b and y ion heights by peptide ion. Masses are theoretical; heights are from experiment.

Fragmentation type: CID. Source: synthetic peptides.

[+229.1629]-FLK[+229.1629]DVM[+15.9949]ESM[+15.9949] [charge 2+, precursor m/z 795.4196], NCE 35
377.239  5 b1
382.128  1 y3
481.807  61 b4++
490.323  5 b2
529.163  3 y4
531.342  16 b5++
604.859  12 b6++
628.232  10 y5
669.381  30 b7++
712.897  100 b8++
743.259  1 y6
847.581  6 b3
962.608  29 b4
1061.676  9 b5
1100.516  4 y7
1208.711  2 b6
1213.601  5 y8
1337.754  1 b7

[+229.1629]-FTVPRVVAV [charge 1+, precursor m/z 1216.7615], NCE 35
377.239  9 b1
478.286  44 b2
543.361  2 y5
577.355  100 b3
640.414  40 y6
674.407  2 b4
739.482  20 y7
830.509  40 b5
840.530  9 y8
929.577  14 b6
1028.645  19 b7
1099.682  79 b8

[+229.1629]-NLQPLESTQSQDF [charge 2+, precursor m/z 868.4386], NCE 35
344.213  3 b1
409.172  2 y3
457.297  6 b2
496.204  12 y4
585.356  100 b3
624.262  6 y5
725.310  8 y6
795.493  15 b5
812.342  41 y7
924.535  57 b6
941.385  8 y8
1011.567  10 b7
1112.615  13 b8
1151.521  80 y10
1240.673  34 b9
1279.580  5 y11
1327.706  7 b10
1392.664  2 y12
1455.764  1 b11

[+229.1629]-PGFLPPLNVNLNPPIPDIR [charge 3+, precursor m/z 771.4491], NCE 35
288.203  24 y2
404.240  43 y7++
461.261  6 y8++
500.283  60 y4
517.803  3 y9++
531.313  5 b3
574.825  4 y10++
613.367  5 y5
624.359  5 y11++
644.397  63 b4
681.380  16 y12++
710.420  18 y6
737.922  9 y13++
741.450  21 b5
786.449  3 y14++
807.472  100 y7
834.975  11 y15++
838.502  3 b6
891.517  4 y16++
921.515  43 y8
951.586  12 b7
965.051  4 y17++
993.562  1 y18++
1034.599  8 y9
1065.629  10 b8
1148.642  6 y10
1164.698  10 b9
1278.741  3 b10
1391.825  6 b11
1505.868  33 b12

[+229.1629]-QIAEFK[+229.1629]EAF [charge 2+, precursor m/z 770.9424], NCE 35
358.229  44 b1
471.313  24 b2
500.271  1 y6++
535.790  8 y7++
542.350  22 b3
588.363  45 b6++
592.332  1 y8++
652.884  79 b7++
671.393  59 b4
688.403  100 b8++
723.424  17 y4
818.461  13 b5
870.492  33 y5
999.535  21 y6
1070.572  52 y7
1175.719  1 b6
1183.656  41 y8

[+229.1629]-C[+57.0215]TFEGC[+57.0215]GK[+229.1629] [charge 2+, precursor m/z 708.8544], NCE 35
325.678  2 y4++
376.276  30 y1
390.201  30 b1
433.297  28 y2
463.734  15 y6++
491.249  23 b2
514.258  5 y7++
593.328  31 y3
638.317  24 b3
650.349  100 y4
767.360  76 b4
779.392  34 y5
824.381  11 b5
926.460  43 y6
984.412  16 b6
1027.508  53 y7
1041.433  13 b7

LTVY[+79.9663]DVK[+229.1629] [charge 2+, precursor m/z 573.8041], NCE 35
215.139  2 b2
314.207  1 b3
376.276  70 y1
417.204  1 y4++
466.738  100 y5++
475.344  18 y2
517.262  20 y6++
557.237  15 b4
590.371  14 y3
672.264  9 b5
771.332  10 b6
833.401  35 y4
932.469  10 y5

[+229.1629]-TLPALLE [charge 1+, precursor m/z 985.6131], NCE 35
331.218  17 b1
444.302  61 b2
541.355  4 b3
542.318  11 y5
612.392  51 b4
655.403  6 y6
725.476  100 b5
838.560  87 b6

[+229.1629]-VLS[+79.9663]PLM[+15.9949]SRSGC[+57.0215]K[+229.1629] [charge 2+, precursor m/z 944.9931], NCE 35
329.239  15 b1
376.276  44 y1
442.323  20 b2
536.306  5 y2
592.310  4 y8++
593.328  10 y3
609.321  12 b3
640.836  10 y9++
648.833  3 b9++
677.344  2 b10++
680.360  21 y4
706.374  3 b4
724.335  8 y10++
757.359  21 b11++
780.878  9 y11++
819.458  15 b5
836.461  17 y5
923.493  30 y6
966.493  7 b6
1053.525  2 b7
1070.528  9 y7
1183.612  3 y8
1209.626  9 b8
1280.665  100 y9
1296.658  3 b9
1447.664  6 y10
1513.711  8 b11
1560.748  4 y11

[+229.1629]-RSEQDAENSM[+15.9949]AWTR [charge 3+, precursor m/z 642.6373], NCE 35
301.677  8 b3++
423.219  100 b5++
458.738  4 b6++
523.259  20 b7++
533.283  4 y4
580.281  8 b8++
697.314  4 b10++
767.350  4 y6
881.393  8 y7
1081.473  16 y9

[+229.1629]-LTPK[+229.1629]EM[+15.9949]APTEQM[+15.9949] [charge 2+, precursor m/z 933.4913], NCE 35
343.254  10 b1
444.302  22 b2
524.202  1 y4
541.355  2 b3
587.849  7 b6++
621.255  21 y5
623.367  17 b7++
663.318  5 y9++
671.894  7 b8++
692.292  10 y6
711.844  5 y10++
722.418  10 b9++
762.368  17 y11++
786.939  32 b10++
839.327  11 y7
850.968  100 b11++
898.613  18 b4
968.370  4 y8
1027.655  17 b5
1174.691  6 b6
1245.728  30 b7
1422.681  22 y10
1443.828  5 b9
1523.728  12 y11
1572.871  7 b10